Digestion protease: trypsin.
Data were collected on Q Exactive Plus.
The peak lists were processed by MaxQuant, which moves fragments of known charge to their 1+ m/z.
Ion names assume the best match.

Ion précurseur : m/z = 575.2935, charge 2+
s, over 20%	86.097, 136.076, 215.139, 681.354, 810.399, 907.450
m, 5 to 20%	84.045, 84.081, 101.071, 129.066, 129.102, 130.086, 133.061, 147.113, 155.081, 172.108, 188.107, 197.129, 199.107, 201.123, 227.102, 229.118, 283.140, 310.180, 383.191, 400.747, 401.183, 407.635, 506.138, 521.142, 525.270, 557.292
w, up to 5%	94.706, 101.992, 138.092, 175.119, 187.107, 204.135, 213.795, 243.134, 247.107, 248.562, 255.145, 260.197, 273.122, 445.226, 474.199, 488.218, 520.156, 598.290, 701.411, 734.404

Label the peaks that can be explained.
y1 +K 147.113
y2 +Y 310.180
y5 +SGA 525.270
y7 +GV 681.354
y8 +E 810.399
y9 +P 907.450
b2 +EL 243.134
y1-H2O 129.102
y1-NH3 130.086
y9-H2O 2+ 445.226
a2 215.139
int. GA-CO 101.071
int. GA 129.066
int. VS 187.107
int. PE-CO 199.107
int. PE 227.102
int. PEGV 383.191
immonium E-H2O 84.045
immonium K-NH3 84.081
immonium L/I 86.097
immonium Y 136.076

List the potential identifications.
ELPEGVSGAYK, 99%

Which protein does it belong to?
GlcNAc-PI de-N-acetylase (SAMN05444388_11021, A0A1M5SIW9), residues 812 to 822.

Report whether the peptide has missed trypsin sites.
Missed cleavages: none.

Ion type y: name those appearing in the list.
y1, y2, y5, y7, y8 and y9.